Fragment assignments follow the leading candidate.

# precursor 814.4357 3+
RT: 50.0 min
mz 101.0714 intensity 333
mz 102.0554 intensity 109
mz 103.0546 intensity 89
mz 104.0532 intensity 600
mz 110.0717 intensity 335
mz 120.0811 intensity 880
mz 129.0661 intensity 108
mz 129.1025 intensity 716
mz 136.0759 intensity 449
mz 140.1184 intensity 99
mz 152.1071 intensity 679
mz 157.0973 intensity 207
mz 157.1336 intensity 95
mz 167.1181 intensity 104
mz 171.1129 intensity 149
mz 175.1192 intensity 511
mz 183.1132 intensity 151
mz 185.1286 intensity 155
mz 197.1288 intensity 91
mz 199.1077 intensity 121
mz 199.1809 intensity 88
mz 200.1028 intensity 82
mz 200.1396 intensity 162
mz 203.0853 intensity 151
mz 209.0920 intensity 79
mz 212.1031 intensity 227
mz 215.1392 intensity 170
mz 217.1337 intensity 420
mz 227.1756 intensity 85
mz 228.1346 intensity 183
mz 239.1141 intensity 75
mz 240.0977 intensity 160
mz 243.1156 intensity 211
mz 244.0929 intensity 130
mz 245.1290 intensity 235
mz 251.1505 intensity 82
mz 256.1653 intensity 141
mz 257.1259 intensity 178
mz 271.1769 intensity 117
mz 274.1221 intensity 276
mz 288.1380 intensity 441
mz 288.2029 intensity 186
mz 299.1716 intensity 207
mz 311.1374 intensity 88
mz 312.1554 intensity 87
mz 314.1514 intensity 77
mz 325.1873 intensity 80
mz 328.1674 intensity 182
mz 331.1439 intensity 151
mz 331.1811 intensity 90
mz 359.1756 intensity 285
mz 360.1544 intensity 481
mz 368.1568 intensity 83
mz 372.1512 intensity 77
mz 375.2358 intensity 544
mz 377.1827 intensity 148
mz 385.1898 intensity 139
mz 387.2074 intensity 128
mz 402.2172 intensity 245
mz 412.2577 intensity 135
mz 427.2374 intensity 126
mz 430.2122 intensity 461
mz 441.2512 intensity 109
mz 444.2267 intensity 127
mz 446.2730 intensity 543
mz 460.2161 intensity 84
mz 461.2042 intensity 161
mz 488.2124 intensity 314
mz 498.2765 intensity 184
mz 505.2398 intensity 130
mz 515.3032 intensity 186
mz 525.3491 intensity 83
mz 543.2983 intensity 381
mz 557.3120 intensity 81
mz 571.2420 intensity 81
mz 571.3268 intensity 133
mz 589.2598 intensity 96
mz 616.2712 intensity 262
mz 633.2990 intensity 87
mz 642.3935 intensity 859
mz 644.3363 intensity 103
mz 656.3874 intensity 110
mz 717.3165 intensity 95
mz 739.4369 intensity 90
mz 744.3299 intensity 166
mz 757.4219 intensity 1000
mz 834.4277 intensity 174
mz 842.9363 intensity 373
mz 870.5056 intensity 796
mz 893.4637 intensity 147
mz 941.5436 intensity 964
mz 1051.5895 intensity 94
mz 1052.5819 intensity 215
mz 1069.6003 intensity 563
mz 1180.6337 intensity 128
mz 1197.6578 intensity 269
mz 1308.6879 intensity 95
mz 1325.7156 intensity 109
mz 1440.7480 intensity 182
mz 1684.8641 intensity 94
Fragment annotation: y1 +R 175.1192, y2 +L 288.2029, y3 +S 375.2358, y4 +A 446.2730, y5 +K(cr) 642.3935, y7 +LD 870.5056, y8 +A 941.5436, y9 +Q 1069.6003, y10 +Q 1197.6578, y11 +Q 1325.7156, y12 +D 1440.7480, y14^2 +PF 842.9363, y15^2 +T 893.4637, b2 +GV 157.0973, b3 +M 288.1380, b4 +A 359.1756, b5 +A 430.2122, b6 +L 543.2983, b7 +L 656.3874, b8 +T 757.4219, b16 1684.8641, y2-NH3 271.1769, y9-H2O 1051.5895, y9-NH3 1052.5819, y10-NH3 1180.6337, y11-NH3 1308.6879, y14-NH3^2 834.4277, a2 129.1025, a4 331.1811, a5 402.2172, a6 515.3032, internal AL-CO 157.1336, internal TP-CO 171.1129, internal AL 185.1286, internal LT-H2O 197.1288, internal TP 199.1077, internal LL-CO 199.1809, internal QA 200.1028, internal MA 203.0853, internal LT 215.1392, internal PF-CO 217.1337, internal LL 227.1756, internal DQ 244.0929, internal PF 245.1290, internal AAL 256.1653, internal QQ 257.1259, internal MAA 274.1221, internal DK(cr) 312.1554, internal PFD 360.1544, internal DQQ 372.1512, internal MAAL 387.2074, internal TPFD 461.2042, internal PFDQ 488.2124, internal PFDQQ 616.2712, internal PFDQQQ 744.3299, immonium Q 101.0714, immonium M 104.0532, immonium F 120.0811
Peptide candidates:
1. GVMAALLTPFDQQQALDK(cr)ASLR	0.99
Modifications: crotonylation on K18 | Calculated mass: 2440.2784 Da | Precursor error: +2.8 ppm | Bonds covered: 19 of 21 | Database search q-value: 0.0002 | Source protein: N-acetylneuraminate lyase (nanA, P0A6L5) | Location: 7-28 | Organism: Escherichia coli | Stretches of unproven order: G1-V2, P9-F10

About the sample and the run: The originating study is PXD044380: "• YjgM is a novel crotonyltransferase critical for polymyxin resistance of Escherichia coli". The sample is from Escherichia coli. Cleaved with trypsin. Spectra were acquired by HCD fragmentation; the instrument was Q Exactive.